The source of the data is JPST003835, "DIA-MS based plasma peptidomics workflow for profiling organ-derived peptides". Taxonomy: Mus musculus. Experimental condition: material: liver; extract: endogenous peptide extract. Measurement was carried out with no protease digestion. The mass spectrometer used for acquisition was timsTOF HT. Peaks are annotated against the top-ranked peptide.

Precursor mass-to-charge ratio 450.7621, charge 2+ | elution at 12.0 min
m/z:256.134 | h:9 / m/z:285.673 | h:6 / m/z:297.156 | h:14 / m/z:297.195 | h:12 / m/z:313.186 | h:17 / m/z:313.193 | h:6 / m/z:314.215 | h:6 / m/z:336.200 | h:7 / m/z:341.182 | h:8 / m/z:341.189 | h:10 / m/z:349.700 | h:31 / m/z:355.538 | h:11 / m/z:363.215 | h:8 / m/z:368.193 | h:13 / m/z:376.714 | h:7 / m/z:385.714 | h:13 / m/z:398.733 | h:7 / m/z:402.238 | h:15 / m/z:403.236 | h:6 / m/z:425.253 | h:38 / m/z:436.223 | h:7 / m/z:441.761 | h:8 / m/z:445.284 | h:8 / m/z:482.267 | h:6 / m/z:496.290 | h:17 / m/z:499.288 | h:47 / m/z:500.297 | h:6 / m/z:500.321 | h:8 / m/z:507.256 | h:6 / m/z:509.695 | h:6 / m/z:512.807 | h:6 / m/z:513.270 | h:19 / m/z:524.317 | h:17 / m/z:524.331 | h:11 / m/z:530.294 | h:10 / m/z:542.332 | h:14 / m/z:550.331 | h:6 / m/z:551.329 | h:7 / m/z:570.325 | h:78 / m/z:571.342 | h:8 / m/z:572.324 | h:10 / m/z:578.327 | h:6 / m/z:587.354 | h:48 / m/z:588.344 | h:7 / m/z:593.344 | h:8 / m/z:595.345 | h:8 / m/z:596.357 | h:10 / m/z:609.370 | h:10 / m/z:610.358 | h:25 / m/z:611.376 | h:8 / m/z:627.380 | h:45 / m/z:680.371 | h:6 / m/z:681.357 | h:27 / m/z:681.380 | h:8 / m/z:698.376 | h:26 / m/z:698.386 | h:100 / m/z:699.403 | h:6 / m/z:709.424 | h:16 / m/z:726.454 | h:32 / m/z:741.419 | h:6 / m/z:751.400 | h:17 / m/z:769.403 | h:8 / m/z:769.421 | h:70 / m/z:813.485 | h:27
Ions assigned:
- y6, 627.380
- y7, 726.454
- y8, 813.485
- b4, 402.238
- b5, 499.288
- b6, 570.325
- b7, 698.386
- b7 2+, 349.700
- b8, 769.421
- y3-H2O, 313.186
- y6-NH3, 610.358
- y7-NH3, 709.424
- y8-NH3 2+, 398.733
- b3-H2O, 256.134
- b5-NH3, 482.267
- b7-H2O, 680.371
- b7-NH3, 681.357
- b7-NH3 2+, 341.182
- b8-H2O, 751.400
- a6, 542.332
- precursor-H2O 2+, 441.761
- internal PAQ, 297.156
- internal KPA, 297.195
- internal PAQA, 368.193
- internal KPAQ, 425.253
Putative peptide: SSVKPAQAL
Posterior probability: 0.99
Not ruled out: none
Modified residues: none
Mass error: +2.2 ppm
Observed mass: 899.510 Da
Residues whose order the peaks leave open: none